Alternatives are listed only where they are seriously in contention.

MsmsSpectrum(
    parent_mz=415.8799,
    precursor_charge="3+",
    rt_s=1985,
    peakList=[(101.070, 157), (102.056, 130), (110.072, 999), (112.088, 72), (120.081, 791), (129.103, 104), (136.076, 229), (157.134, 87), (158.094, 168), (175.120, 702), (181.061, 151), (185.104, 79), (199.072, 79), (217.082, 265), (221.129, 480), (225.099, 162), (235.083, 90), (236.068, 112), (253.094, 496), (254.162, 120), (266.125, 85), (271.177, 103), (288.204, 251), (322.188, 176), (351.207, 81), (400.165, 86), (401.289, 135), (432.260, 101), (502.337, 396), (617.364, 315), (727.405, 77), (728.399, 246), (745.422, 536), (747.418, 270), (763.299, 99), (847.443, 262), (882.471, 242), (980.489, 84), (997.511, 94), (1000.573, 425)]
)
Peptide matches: {"TFDHQDTLIR": 0.99}
Elemental formula: C54H84N16O18; Calculated mass: 1244.6149 Da; Matched intensity: 70%; Cleavages seen: 7 of 9; Protein: diguanylate cyclase (HMPREF9195_00689, A0AA87TFB2); Location: 229-238; Observed mass: 1244.618 Da
Ions assigned: 175.120 -> y1, 288.204 -> y2, 401.289 -> y3, 502.337 -> y4, 617.364 -> y5, 745.422 -> y6, 997.511 -> y8, 158.094 -> y1-NH3, 271.177 -> y2-NH3, 728.399 -> y6-NH3, 980.489 -> y8-NH3, 221.129 -> a2, 199.072 -> int(DT-H2O), 217.082 -> int(DT), 225.099 -> int(DH-CO), 253.094 -> int(DH), 266.125 -> int(HQ), 400.165 -> int(FDH), 101.070 -> imm(Q), 110.072 -> imm(H), 112.088 -> imm(R-NH3), 120.081 -> imm(F)

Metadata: The sample: organism: Treponema sp. T19; material: cell pellet. Proteolysis: trypsin. The instrument used was Q Exactive.